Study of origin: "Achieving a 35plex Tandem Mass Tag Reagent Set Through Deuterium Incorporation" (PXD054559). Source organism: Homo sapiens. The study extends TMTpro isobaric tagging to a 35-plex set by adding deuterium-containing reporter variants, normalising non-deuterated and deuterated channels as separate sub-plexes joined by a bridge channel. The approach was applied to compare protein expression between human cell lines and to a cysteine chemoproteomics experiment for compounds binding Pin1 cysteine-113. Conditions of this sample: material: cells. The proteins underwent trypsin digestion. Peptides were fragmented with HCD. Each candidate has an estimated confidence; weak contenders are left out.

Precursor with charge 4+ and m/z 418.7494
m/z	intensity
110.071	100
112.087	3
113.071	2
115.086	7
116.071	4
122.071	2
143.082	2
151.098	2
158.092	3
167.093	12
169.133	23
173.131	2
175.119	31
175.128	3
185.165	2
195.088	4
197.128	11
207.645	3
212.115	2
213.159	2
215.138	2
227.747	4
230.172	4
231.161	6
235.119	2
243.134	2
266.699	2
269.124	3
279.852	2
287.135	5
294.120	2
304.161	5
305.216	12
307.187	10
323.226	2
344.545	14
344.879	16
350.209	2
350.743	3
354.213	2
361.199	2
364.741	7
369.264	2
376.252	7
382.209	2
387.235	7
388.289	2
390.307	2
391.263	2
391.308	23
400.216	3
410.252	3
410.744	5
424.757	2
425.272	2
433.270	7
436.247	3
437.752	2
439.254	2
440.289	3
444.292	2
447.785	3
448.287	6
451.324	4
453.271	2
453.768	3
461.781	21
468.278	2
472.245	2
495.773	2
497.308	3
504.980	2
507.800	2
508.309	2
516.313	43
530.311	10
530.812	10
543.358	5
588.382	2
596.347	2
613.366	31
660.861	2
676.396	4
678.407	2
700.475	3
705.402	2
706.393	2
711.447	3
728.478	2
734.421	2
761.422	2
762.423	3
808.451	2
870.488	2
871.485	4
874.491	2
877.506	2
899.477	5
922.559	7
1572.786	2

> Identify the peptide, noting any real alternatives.
(tmtpro)-RVPAHGHPVIER, probability 99%

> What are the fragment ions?
immonium H 110.071
immonium R-NH3 112.087
y1-NH3+ 158.092
int HG-CO 167.093
int VP-CO 169.133
y1+ 175.119
int VI-CO 185.165
int HG 195.088
int VP 197.128
int VI 213.159
int IE-CO 215.138
b1++ 231.161
int HP 235.119
int IE 243.134
y2-NH3+ 287.135
y2+ 304.161
cleaved tag 305.216
y5++ 307.187
b4++ 364.741
y3-NH3+ 400.216
b5-NH3++ 424.757
b5++ 433.270
int PVIE 439.254
b6-NH3++ 453.271
b6++ 461.781
y4+ 516.313
b7++ 530.311
b7++ isotope 530.812
b2-NH3+ 543.358
y5+ 613.366
b10-NH3++ 676.396
a4+ 700.475
b4-NH3+ 711.447
b4+ 728.478
b6+ 922.559

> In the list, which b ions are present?
b1, b4, b5, b6 and b7.

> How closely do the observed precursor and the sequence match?
The mass error is +1.9 ppm, as the calculated m/z is 418.7486.

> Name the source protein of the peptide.
Something about silencing protein 10 (UTP3, Q9NQZ2), residues 289 to 300.